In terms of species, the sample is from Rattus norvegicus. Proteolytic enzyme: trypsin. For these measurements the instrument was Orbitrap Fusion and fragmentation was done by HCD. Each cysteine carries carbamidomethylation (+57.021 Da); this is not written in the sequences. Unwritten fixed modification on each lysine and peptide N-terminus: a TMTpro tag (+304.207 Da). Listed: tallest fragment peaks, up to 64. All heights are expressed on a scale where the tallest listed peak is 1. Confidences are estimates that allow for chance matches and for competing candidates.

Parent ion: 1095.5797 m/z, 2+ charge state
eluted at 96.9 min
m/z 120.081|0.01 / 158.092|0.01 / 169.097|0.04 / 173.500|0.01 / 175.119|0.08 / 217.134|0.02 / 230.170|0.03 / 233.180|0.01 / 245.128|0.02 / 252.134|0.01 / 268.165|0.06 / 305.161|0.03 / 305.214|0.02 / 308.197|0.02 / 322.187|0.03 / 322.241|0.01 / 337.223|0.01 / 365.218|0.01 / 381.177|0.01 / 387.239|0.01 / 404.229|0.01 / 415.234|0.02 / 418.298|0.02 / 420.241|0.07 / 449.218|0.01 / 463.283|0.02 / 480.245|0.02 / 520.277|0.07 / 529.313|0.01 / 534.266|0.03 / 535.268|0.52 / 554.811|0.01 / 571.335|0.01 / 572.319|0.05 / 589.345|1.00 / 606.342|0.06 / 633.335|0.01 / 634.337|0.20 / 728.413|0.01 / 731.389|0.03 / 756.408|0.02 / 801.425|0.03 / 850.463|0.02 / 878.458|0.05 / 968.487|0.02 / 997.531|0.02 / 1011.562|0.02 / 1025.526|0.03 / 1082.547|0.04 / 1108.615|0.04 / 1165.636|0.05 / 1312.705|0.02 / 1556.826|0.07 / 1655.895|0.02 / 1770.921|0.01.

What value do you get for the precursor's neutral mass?
First m/z − 1.00728, then × 2: 2189.145 Da.

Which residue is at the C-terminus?
Arginine, symbol R.

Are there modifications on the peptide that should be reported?
Modifications to report: none.

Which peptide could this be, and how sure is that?
DDVPFFGPPLPDPAVFR [0.99]

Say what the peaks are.
imm F = 120.08 | y1-NH3 = 158.09 | internal-PA = 169.10 | y1 = 175.12 | internal-PF-CO = 217.13 | internal-PF = 245.13 | internal-GPP = 252.13 | internal-PAV = 268.17 | y2-NH3 = 305.16 | intact tag = 305.21 | internal-PPL = 308.20 | y2 = 322.19 | internal-GPPL = 365.22 | internal-PDPA = 381.18 | y3-NH3 = 404.23 | internal-PAVF = 415.23 | b1 = 420.24 | internal-PFFG = 449.22 | internal-PDPAV = 480.25 | internal-PPLPD = 520.28 | b2 = 535.27 | y10(2+) = 554.81 | y5-NH3 = 572.32 | y5 = 589.35 | a3 = 606.34 | b3 = 634.34 | b4 = 731.39 | y7 = 801.43 | a5 = 850.46 | b5 = 878.46 | a6 = 997.53 | y9 = 1011.56 | b6 = 1025.53 | b7 = 1082.55 | y10 = 1108.62 | y11 = 1165.64 | y12 = 1312.71 | y14 = 1556.83 | y15 = 1655.90 | y16 = 1770.92

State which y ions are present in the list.
y1, y2, y5, y7, y9, y10, y11, y12, y14, y15 and y16.

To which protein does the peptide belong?
Rap1 GTPase-activating protein (Rap1gap, A0A8I5ZN32), residues 404 to 420.